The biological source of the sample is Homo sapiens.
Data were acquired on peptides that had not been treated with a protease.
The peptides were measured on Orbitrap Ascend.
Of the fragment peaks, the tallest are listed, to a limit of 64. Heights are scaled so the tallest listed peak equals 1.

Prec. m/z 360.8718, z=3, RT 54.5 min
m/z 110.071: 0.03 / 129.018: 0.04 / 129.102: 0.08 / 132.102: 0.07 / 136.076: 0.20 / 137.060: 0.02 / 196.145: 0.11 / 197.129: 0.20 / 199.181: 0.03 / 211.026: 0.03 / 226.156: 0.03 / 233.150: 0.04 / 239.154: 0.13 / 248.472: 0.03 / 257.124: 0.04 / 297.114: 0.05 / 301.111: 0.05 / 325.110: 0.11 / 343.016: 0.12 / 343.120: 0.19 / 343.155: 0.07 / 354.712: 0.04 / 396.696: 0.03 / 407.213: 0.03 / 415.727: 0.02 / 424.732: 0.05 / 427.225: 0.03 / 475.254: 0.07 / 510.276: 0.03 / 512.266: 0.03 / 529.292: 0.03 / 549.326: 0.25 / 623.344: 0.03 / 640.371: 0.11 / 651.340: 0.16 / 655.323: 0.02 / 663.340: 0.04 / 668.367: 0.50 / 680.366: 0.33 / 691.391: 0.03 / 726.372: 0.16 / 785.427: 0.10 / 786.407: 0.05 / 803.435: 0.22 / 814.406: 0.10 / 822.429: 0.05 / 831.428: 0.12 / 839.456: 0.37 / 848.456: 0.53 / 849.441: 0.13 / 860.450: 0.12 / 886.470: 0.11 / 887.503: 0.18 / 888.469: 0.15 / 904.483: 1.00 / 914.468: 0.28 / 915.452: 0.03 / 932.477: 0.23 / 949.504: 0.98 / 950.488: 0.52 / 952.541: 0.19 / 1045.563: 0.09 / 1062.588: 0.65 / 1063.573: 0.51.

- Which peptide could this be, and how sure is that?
    QLMRRYTL	99%

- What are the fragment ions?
  y1+ (132.10) | y2+ (233.15) | y5++ (354.71) | y6+ (839.46) | y7+ (952.54) | b4+ (529.29) | b6+ (848.46) | b6++ (424.73) | b7+ (949.50) | b7++ (475.25) | y5-NH3+ (691.39) | y6-NH3+ (822.43) | b4-NH3+ (512.27) | b5-NH3+ (668.37) | b6-NH3+ (831.43) | b6-H2O++ (415.73) | b7-NH3+ (932.48) | imm Y (136.08)

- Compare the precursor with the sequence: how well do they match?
  The calculated m/z equals 360.8709; accordingly, the error equals +2.4 ppm.

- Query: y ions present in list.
  y1, y2, y5, y6 and y7.

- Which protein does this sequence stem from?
  Plastin-1 (PLS1, Q14651), residues 498 to 505; the same sequence is also encoded elsewhere (other genes: 2).

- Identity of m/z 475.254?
  Ion b7++ is the peak at m/z 475.254: the first 7 residues (QLMRRYT), charge 2+.